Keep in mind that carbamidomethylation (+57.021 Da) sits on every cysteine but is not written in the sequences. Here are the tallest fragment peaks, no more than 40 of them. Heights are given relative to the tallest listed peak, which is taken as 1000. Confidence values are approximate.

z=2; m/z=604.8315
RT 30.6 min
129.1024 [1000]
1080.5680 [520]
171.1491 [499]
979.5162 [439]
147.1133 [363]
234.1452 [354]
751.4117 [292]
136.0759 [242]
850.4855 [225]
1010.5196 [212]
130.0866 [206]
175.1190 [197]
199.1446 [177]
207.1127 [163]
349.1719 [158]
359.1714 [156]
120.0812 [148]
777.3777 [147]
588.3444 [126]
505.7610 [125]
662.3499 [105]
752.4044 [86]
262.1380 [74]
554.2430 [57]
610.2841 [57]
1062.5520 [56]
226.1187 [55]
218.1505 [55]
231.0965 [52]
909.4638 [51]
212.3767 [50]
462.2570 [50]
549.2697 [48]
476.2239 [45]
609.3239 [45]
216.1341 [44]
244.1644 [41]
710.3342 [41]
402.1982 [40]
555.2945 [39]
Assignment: KTEVYNSIVR
Match confidence: 0.90
PTMs: none
Chemical formula: C53H89N15O17
Mass error: -6.3 ppm
Cleavages seen: 6 of 9
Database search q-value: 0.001
Source protein: Chromosome partition protein Smc (smc, Q18BB2)
Organism: Clostridioides difficile
Order not shown by the fragments: N6-V9
Explained peaks: 136.08 imm(Y), 175.12 y1, 588.34 y5, 751.41 y6, 850.49 y7, 979.52 y8, 1062.55 y9-H2O, 1080.57 y9

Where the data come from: The sample derives from Clostridioides difficile 630. The proteins underwent trypsin digestion. Setup: Q Exactive HF, HCD.